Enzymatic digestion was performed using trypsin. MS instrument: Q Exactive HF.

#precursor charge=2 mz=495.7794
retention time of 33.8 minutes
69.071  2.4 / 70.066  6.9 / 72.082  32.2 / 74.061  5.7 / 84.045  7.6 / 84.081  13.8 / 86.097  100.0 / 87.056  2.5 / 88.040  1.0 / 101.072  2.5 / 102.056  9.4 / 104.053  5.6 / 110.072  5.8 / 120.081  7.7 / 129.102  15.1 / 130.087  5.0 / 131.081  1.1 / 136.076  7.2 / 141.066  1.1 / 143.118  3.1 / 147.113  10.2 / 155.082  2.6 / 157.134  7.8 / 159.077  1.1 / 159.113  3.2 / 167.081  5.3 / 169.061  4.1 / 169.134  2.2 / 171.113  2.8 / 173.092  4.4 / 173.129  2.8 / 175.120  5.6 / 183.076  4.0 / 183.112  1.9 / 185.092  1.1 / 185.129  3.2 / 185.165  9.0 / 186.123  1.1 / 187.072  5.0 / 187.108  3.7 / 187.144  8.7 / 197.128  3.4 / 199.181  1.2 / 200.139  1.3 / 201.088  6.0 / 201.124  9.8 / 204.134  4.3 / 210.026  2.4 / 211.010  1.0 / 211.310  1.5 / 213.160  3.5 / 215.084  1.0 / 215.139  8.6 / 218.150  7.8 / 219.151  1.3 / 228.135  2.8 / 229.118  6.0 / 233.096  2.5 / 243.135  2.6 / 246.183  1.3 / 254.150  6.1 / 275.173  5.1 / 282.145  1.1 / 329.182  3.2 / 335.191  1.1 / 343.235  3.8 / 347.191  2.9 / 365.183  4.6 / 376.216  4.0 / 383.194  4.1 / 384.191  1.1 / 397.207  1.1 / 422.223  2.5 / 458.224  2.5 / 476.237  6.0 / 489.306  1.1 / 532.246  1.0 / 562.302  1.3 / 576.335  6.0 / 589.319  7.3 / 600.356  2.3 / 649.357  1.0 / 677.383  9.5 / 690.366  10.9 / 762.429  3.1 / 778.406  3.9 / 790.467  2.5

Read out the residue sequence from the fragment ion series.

Since the precursor at m/z 495.7794 has charge 2+, its neutral mass is 989.544 Da.

With water plus a proton (19.018) as the starting point, the y ladder from the C-terminus reads:
y1 147.113: +128.095 = K
y2 204.134: +57.021 = G
y3 275.173: +71.039 = A
y4 376.216: +101.043 = T
y5 489.306: +113.090 = L/I
y6 576.335: +87.029 = S
y7 677.383: +101.048 = T
y8 790.467: +113.084 = L/I
From the final y ion to the full peptide (MH+): 200.08 = perhaps A + E (order unknown)

Result: [200.08]LTSLTAGK, incomplete where a mass is shown. Mass does not tell L from I, so L stands for either.

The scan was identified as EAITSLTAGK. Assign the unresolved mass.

200.08 = EA (calculated 200.080)
The whole peptide comes to 989.539 Da, against 989.544 measured.

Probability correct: 0.99
Peak annotations: imm. T at 74.061, imm. E-H2O at 84.045, imm. K-NH3 at 84.081, imm. L/I at 86.097, a1+ at 102.056, y1-H2O+ at 129.102, y1-NH3+ at 130.087, y1+ at 147.113, a2+ at 173.092, b2-H2O+ at 183.076, y2-H2O+ at 186.123, y2-NH3+ at 187.108, b2+ at 201.088, y2+ at 204.134, y3+ at 275.173, y4+ at 376.216, b4-H2O+ at 397.207, y5+ at 489.306, y6+ at 576.335, y7+ at 677.383, y8+ at 790.467